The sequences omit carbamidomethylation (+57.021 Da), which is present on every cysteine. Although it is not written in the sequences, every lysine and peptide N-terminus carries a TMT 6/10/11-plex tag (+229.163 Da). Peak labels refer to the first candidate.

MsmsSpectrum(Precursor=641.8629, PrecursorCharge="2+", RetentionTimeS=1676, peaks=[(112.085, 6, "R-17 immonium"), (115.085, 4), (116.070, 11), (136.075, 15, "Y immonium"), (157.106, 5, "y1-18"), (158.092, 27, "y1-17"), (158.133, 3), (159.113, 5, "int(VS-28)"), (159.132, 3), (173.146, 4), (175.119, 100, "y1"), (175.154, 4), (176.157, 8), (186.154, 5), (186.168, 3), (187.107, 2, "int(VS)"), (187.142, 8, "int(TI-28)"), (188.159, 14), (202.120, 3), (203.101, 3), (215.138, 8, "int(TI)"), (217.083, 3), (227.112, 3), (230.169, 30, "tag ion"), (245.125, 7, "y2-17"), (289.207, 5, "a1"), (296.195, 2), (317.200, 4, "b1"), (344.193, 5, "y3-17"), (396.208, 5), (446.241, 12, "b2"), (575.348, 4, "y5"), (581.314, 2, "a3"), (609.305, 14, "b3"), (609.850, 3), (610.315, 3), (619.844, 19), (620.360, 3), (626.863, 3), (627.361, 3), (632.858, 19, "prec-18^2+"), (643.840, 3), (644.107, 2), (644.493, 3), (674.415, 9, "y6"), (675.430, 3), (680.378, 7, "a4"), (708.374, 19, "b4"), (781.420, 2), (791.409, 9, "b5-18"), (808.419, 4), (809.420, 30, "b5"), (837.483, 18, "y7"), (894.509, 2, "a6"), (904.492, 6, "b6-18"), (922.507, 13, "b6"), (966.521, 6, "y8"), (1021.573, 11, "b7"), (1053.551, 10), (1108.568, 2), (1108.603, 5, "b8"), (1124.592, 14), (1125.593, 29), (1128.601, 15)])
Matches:
- SEYVTIVSR, confident, 99%
PTMs: only the fixed ones
Molecular formula: C54[13C]4H96N13[15N]O18
Monoisotopic mass: 1281.7132 Da
Precursor error: -1.5 ppm
Backbone bonds with an ion: 8 of 8

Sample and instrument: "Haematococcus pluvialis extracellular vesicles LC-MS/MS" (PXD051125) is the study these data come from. Protein digestion was performed with trypsin.